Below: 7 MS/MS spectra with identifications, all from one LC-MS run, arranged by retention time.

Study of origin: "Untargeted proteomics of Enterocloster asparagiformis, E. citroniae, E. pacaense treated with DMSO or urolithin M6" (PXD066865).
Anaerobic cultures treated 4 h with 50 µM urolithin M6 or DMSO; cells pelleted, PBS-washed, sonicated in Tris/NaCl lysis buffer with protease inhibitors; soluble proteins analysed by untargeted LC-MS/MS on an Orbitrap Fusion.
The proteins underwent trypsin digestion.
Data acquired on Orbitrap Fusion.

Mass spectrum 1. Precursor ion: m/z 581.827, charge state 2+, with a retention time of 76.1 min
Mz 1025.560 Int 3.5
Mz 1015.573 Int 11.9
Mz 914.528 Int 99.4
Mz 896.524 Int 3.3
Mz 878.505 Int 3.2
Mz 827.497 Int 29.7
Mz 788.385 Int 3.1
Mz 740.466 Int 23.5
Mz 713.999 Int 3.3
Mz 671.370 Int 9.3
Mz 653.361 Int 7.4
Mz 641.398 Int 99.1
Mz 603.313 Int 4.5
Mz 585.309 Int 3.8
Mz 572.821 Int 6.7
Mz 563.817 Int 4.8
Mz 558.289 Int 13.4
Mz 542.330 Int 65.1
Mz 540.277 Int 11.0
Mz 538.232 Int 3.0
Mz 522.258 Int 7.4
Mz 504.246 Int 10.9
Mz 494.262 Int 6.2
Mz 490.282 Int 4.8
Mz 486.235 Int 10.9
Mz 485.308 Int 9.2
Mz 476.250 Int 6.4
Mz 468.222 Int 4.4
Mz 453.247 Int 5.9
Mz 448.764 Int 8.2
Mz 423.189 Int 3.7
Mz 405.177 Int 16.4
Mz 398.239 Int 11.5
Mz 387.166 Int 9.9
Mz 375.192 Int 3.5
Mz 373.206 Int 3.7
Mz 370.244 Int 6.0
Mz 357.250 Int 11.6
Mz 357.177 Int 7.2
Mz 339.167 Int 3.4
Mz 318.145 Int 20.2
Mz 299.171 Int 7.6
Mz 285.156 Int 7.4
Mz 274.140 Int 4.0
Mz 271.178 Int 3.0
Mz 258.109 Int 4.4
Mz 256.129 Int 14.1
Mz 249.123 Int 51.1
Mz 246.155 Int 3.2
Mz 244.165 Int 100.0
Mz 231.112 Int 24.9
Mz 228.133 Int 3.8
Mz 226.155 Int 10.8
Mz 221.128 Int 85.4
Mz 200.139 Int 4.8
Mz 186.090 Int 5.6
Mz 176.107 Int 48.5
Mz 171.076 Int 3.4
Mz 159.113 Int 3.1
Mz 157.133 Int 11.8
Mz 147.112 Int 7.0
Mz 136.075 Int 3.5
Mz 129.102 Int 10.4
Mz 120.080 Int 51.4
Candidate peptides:
#1 FTSSVVGGAIPK - 99%
Modifications: none; Formula: C53H87N13O16; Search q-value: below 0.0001; Precursor neutral mass: 1161.639 Da
Explained peaks:
m/z 244.165: y2
m/z 914.528: y10
m/z 641.398: y7
m/z 221.128: a2
m/z 542.330: y6
m/z 120.080: F immonium
m/z 249.123: b2
m/z 827.497: y9
m/z 231.112: b2-H2O
m/z 740.466: y8
m/z 318.145: b3-H2O
m/z 405.177: b4-H2O
m/z 256.129: internal SSV-H2O
m/z 1015.573: y11
m/z 357.250: y3
m/z 504.246: b5-H2O
m/z 226.155: y2-H2O
m/z 129.102: y1-H2O
m/z 485.308: y5
m/z 448.764: y10-H2O²⁺
m/z 299.171: internal GGAI
m/z 285.156: internal VGGA
m/z 522.258: b5
m/z 147.112: y1
m/z 572.821: parent-H2O²⁺
m/z 494.262: a5
m/z 603.313: b6-H2O
m/z 274.140: internal SSV
m/z 423.189: b4
m/z 373.206: internal SSVV
m/z 896.524: y10-H2O

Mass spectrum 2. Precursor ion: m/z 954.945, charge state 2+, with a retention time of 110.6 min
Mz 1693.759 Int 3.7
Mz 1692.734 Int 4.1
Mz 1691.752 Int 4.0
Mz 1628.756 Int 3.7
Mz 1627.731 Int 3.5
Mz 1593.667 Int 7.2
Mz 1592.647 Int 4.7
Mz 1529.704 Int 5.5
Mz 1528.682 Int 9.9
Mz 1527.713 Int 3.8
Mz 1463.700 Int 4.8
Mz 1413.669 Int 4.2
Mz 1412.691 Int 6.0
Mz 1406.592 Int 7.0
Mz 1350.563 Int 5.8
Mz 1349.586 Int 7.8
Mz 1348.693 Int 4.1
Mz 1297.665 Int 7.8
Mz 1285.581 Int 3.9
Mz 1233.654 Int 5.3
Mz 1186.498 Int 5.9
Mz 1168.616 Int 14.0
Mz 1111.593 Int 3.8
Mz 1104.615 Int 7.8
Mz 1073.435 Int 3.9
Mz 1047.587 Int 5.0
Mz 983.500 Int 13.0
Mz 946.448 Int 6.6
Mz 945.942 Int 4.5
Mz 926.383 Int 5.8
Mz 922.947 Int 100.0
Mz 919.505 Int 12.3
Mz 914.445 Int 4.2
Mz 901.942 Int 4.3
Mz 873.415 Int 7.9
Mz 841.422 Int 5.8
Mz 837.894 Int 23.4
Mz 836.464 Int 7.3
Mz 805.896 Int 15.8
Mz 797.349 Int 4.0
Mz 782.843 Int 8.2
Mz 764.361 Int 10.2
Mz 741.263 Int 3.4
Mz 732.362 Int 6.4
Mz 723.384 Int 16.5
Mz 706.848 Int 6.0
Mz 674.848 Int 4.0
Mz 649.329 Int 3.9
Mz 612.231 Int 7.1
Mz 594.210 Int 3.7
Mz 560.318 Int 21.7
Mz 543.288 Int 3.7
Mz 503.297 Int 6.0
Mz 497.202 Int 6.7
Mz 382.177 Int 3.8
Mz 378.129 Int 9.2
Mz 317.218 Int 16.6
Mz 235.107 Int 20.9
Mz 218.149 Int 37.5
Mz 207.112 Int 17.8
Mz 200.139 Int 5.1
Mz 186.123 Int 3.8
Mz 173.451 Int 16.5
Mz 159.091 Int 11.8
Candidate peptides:
#1 YAFDDEGKM[+15.9949]LYGWVAK - 99%
Modifications: oxidation on M9; Formula: C89H125N19O26S; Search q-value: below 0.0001; Organism: Enterocloster citroniae; Precursor neutral mass: 1907.875 Da
Explained peaks:
m/z 922.947: parent-CH4SO²⁺
m/z 218.149: y2
m/z 837.894: y14²⁺
m/z 560.318: y5
m/z 235.107: b2
m/z 207.112: a2
m/z 317.218: y3
m/z 723.384: y6
m/z 805.896: y14-CH4SO²⁺
m/z 1168.616: y10
m/z 983.500: y8
m/z 919.505: y8-CH4SO
m/z 159.091: W immonium
m/z 764.361: y13²⁺
m/z 1528.682: b13-CH4SO
m/z 378.129: internal FDD
m/z 873.415: y15²⁺
m/z 1297.665: y11
m/z 1349.586: b11
m/z 1104.615: y10-CH4SO
m/z 836.464: y7
m/z 612.231: b5
m/z 1406.592: b12
m/z 497.202: b4
m/z 946.448: parent-NH3²⁺
m/z 732.362: y13-CH4SO²⁺
m/z 706.848: y12²⁺
m/z 1412.691: y12
m/z 503.297: y4
m/z 1186.498: b10
m/z 926.383: b8
m/z 1233.654: y11-CH4SO
m/z 200.139: y2-H2O
m/z 1592.647: b13
m/z 945.942: parent-H2O²⁺
m/z 1348.693: y12-CH4SO
m/z 1691.752: b14
m/z 674.848: y12-CH4SO²⁺
m/z 1073.435: b9
m/z 649.329: y11²⁺
m/z 1285.581: b11-CH4SO
m/z 1111.593: y9
m/z 1527.713: y13
m/z 382.177: b3
m/z 186.123: internal GK
m/z 543.288: y5-NH3
m/z 594.210: b5-H2O
m/z 1627.731: b14-CH4SO
m/z 741.263: b6

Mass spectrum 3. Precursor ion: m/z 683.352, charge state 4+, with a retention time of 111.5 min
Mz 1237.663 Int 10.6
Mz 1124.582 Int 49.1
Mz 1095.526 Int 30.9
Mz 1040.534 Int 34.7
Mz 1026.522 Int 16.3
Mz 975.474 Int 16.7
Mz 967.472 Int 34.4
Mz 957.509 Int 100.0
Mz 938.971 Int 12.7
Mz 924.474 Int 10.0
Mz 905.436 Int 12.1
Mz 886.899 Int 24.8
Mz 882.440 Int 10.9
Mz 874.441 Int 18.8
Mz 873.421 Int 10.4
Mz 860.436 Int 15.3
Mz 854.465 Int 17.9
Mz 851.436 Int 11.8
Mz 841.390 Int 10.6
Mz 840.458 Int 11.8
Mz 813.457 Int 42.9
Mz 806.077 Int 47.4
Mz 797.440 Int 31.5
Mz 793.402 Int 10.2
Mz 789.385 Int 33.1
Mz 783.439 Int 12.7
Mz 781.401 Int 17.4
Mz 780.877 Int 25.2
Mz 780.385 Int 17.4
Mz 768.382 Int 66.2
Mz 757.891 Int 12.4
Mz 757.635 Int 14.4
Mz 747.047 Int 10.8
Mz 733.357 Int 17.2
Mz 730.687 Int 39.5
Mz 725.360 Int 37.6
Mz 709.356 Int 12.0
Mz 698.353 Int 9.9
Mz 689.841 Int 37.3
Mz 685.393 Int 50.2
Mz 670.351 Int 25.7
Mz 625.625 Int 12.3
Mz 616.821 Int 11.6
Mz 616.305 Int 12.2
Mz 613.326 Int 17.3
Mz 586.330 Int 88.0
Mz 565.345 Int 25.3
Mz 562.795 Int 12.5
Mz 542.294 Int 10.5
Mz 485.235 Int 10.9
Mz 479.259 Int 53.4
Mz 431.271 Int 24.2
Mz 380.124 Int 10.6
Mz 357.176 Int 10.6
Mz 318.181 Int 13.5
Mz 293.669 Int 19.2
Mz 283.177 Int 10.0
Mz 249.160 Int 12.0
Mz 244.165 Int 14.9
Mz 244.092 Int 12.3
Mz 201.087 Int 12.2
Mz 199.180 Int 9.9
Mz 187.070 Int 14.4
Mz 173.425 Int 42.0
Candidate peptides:
#1 KAAEAAAAIGEGLQAFC[+58.0055]IPGSVADQRK - 90%
Organism: [Clostridium] asparagiforme; Precursor neutral mass: 2729.379 Da
Explained peaks:
m/z 957.509: y9
m/z 479.259: y9²⁺
m/z 725.360: y13²⁺
m/z 689.841: y12²⁺
m/z 1040.534: b12
m/z 967.472: y18²⁺
m/z 789.385: y14²⁺
m/z 797.440: b9
m/z 780.877: y14-NH3²⁺
m/z 431.271: y3
m/z 874.441: y16²⁺
m/z 854.465: b10
m/z 780.385: y14-H2O²⁺
m/z 613.326: b7
m/z 938.971: y17²⁺
m/z 244.092: internal GEG
m/z 616.305: y11²⁺
m/z 357.176: internal IGEG
m/z 380.124: internal AFC[+58.0055]
m/z 542.294: b6

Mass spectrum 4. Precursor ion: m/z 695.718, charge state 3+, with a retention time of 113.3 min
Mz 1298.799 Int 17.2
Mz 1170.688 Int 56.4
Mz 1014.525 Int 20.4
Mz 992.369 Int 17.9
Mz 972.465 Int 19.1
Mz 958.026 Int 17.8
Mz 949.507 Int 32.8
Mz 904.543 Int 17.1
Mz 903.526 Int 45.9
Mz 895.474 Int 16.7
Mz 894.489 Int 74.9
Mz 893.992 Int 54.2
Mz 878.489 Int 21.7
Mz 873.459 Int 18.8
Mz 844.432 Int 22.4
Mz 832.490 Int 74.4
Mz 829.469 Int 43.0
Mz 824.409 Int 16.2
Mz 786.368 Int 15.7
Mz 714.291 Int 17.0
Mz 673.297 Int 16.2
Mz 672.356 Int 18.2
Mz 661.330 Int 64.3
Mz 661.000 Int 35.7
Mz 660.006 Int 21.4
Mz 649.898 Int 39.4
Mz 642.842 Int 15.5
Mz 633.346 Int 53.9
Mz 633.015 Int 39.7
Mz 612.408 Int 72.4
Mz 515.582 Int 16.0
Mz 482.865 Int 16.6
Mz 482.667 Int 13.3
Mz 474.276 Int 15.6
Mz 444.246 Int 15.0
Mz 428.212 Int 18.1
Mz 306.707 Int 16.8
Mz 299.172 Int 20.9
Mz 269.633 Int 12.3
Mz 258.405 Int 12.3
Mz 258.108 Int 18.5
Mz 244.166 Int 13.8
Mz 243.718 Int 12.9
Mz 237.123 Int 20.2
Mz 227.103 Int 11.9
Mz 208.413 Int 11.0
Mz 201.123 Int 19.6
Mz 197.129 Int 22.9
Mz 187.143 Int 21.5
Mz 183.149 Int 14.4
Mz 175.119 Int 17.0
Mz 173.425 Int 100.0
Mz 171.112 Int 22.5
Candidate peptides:
#1 GLQEC[+58.0055]VVKGPLAGYPVVGLK - 90%
Organism: Enterocloster citroniae; Precursor neutral mass: 2084.132 Da
Explained peaks:
m/z 894.489: y17²⁺ 13C
m/z 832.490: y8
m/z 612.408: y6
m/z 1170.688: y12
m/z 893.992: y17²⁺
m/z 903.526: y9
m/z 829.469: y16²⁺
m/z 649.898: y13²⁺
m/z 949.507: y18-NH3²⁺
m/z 171.112: b2
m/z 299.172: b3
m/z 428.212: b4
m/z 958.026: y18²⁺
m/z 1298.799: y13
m/z 306.707: y6²⁺

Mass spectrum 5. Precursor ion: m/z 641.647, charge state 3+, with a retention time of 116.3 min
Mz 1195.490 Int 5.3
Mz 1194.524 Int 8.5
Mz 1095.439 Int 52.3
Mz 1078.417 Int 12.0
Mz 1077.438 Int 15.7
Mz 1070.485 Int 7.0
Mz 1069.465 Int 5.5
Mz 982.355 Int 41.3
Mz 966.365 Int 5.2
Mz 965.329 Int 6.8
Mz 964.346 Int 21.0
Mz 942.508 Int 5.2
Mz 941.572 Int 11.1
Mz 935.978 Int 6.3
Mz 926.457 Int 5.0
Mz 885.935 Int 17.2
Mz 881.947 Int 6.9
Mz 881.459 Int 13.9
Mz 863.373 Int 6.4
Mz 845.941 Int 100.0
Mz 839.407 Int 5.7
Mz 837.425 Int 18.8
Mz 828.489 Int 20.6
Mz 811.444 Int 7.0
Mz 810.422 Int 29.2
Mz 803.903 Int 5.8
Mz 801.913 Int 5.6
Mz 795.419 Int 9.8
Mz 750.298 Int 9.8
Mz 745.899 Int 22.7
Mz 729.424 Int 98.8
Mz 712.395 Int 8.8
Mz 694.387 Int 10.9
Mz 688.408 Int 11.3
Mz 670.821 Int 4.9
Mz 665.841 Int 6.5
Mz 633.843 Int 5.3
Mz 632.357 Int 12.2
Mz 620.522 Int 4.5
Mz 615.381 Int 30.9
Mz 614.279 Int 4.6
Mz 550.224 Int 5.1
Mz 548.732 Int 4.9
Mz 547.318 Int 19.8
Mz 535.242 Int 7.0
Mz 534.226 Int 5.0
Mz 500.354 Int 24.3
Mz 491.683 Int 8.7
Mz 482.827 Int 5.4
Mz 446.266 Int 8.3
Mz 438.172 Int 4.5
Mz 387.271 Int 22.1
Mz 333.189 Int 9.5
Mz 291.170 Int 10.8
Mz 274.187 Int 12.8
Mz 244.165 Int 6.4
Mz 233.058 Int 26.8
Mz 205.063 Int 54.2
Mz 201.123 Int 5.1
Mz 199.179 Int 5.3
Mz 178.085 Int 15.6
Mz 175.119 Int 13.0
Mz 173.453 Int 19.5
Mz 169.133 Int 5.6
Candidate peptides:
#1 C[+58.0055]AAEDRYDLVNDILVR - 90%
Precursor neutral mass: 1921.919 Da
Explained peaks:
m/z 845.941: y14²⁺
m/z 729.424: y6
m/z 205.063: a2
m/z 1095.439: b9
m/z 982.355: b8
m/z 615.381: y5
m/z 810.422: y13²⁺
m/z 233.058: b2
m/z 500.354: y4
m/z 745.899: y12²⁺
m/z 387.271: y3
m/z 964.346: b8-H2O
m/z 828.489: y7
m/z 837.425: y14-NH3²⁺
m/z 1077.438: b9-H2O
m/z 881.459: y15²⁺
m/z 175.119: y1
m/z 274.187: y2
m/z 1078.417: b9-NH3
m/z 941.572: y8
m/z 712.395: y6-NH3
m/z 491.683: b8²⁺
m/z 965.329: b8-NH3
m/z 801.913: y13-NH3²⁺
m/z 550.224: internal DRYD

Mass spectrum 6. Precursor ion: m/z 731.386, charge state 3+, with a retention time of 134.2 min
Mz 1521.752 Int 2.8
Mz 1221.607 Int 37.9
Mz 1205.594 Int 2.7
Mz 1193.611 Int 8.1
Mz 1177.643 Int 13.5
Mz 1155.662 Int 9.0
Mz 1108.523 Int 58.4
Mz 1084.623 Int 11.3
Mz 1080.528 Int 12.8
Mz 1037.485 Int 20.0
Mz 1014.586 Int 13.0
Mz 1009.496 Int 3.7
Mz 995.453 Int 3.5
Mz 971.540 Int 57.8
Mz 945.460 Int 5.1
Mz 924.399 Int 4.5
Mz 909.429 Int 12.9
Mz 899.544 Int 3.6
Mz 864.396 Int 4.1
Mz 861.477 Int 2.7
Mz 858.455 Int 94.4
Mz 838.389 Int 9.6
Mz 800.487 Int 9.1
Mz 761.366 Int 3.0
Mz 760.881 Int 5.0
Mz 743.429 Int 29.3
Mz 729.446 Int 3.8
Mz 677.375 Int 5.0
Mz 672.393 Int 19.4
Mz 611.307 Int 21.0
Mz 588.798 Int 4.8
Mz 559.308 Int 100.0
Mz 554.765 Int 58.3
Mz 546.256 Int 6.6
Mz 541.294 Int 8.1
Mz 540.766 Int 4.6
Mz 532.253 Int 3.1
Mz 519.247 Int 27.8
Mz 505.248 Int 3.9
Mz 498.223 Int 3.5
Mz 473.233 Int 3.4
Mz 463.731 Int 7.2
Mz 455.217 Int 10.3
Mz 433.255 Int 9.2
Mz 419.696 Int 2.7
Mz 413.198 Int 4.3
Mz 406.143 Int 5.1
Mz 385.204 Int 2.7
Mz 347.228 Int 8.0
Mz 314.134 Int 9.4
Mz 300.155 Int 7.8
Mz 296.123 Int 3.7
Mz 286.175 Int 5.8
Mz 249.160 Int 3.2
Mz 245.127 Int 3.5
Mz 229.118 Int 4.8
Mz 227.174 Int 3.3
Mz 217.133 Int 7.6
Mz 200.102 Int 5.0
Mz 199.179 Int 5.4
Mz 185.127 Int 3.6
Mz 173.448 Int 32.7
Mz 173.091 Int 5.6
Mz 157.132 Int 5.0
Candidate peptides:
#1 LYRPFC[+58.0055]AQALIDAIPDTVK - 90%
Organism: Enterocloster citroniae; Precursor neutral mass: 2191.136 Da
Explained peaks:
m/z 559.308: y5
m/z 858.455: y8
m/z 1108.523: b9
m/z 554.765: b9²⁺
m/z 971.540: y9
m/z 1221.607: b10
m/z 743.429: y7
m/z 519.247: b8²⁺
m/z 611.307: b10²⁺
m/z 1037.485: b8
m/z 672.393: y6
m/z 909.429: b7
m/z 1080.528: a9
m/z 1084.623: y10
m/z 455.217: b7²⁺
m/z 838.389: b6
m/z 314.134: internal PDT
m/z 433.255: b3
m/z 1155.662: y11
m/z 541.294: y5-H2O
m/z 1193.611: a10
m/z 347.228: y3
m/z 300.155: internal IDA
m/z 217.133: b3²⁺
m/z 546.256: b9-NH3²⁺
m/z 199.179: internal LI-CO
m/z 406.143: internal PFC[+58.0055]
m/z 677.375: b5
m/z 157.132: internal AL-CO
m/z 200.102: internal AQ
m/z 760.881: b13²⁺
m/z 229.118: internal ID
m/z 1009.496: a8
m/z 296.123: internal PDT-H2O
m/z 185.127: internal AL
m/z 245.127: internal PF
m/z 227.174: internal LI
m/z 249.160: a2
m/z 419.696: b6²⁺

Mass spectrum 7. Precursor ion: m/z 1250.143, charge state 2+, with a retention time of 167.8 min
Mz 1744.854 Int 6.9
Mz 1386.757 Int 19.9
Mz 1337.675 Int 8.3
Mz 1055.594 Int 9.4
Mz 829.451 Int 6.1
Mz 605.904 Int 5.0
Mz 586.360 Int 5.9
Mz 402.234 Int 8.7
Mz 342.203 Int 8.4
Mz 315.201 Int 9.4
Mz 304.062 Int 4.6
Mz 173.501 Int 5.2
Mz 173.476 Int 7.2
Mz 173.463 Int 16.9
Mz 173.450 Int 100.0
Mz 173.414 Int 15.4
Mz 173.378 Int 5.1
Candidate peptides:
#1 IDIINWDENPAYLIENALSPAK - 90%
Modifications: none; Formula: C114H175N27O36; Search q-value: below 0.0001; Organism: [Clostridium] asparagiforme; Precursor neutral mass: 2498.271 Da
Explained peaks:
m/z 1386.757: y13
m/z 315.201: y3
m/z 1055.594: y10
m/z 402.234: y4
m/z 342.203: b3
m/z 1744.854: y16
m/z 829.451: y8
m/z 586.360: y6